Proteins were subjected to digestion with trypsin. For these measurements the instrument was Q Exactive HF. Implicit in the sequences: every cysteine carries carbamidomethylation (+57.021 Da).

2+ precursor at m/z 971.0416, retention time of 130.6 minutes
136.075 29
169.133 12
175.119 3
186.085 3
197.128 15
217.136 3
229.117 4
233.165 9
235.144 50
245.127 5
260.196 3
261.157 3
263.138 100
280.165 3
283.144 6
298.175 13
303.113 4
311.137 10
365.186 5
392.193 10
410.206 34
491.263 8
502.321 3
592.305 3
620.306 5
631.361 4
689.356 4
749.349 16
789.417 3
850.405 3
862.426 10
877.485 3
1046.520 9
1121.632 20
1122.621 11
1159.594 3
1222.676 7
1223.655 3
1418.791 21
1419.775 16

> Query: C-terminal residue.
K (lysine).

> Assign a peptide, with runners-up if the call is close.
VYFLPVTPFFVEEIIK
Confidence: very high

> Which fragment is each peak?
Imm-Y (136.075), int(PV-CO) (169.133), int(PV) (197.128), int(VE) (229.117), int(FL-CO) (233.165), a2 (235.144), b2-H2O (245.127), y2 (260.196), int(FL) (261.157), b2 (263.138), int(PVT-H2O) (280.165), int(YF-CO) (283.144), int(PVT) (298.175), int(YF) (311.137), b3-H2O (392.193), b3 (410.206), int(PFFV) (491.263), y4 (502.321), int(PFFVE) (620.306), y5 (631.361), int(PFFVEE) (749.349), y9 (1121.632), y10 (1222.676), y12 (1418.791)

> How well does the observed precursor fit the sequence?
From the calculated m/z, 971.0422, an error of -0.7 ppm follows.